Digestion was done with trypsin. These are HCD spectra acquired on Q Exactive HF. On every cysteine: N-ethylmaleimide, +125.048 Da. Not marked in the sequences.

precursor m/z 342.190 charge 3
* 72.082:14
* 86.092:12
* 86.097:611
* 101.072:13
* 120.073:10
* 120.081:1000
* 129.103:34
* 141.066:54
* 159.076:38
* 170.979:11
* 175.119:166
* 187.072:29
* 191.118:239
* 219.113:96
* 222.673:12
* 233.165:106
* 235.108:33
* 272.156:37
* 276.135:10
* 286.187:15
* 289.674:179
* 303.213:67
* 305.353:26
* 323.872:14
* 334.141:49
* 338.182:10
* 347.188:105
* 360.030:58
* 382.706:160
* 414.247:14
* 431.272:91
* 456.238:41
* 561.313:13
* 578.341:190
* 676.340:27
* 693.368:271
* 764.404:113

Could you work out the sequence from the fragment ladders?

The precursor appears at m/z 342.190 with charge 3+; its neutral mass is 1023.548 Da.

For the y series, read from the C-terminus and start from water plus a proton (19.018):
y1 175.119: +156.101 = R
y2 303.213: +128.094 = K
y3 431.272: +128.059 = Q
y4 578.341: +147.069 = F
y5 693.368: +115.027 = D
y6 764.404: +71.036 = A
End of the y ladder to MH+: 260.15 = perhaps F + L/I (order unknown)

Partial sequence: [260.15 Da]ADFQKR.

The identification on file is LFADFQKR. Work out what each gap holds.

LF weighs 260.152, for the gap of 260.15.
Total: 1023.550 Da calculated, 1023.548 Da from the precursor.

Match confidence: 0.99
Interpreted peaks: imm. L/I (86.097) | imm. Q (101.072) | imm. F (120.081) | int(AD-CO) (159.076) | y1 (175.119) | int(AD) (187.072) | int(FA-CO) (191.118) | int(FA) (219.113) | a2 (233.165) | int(FQ) (276.135) | y2-NH3 (286.187) | y4(2+) (289.674) | y2 (303.213) | int(FAD) (334.141) | y5-H2O(2+) (338.182) | y5(2+) (347.188) | y6(2+) (382.706) | y3-NH3 (414.247) | y3 (431.272) | y7(2+) (456.238) | y4-NH3 (561.313) | y4 (578.341) | y5-NH3 (676.340) | y5 (693.368) | y6 (764.404)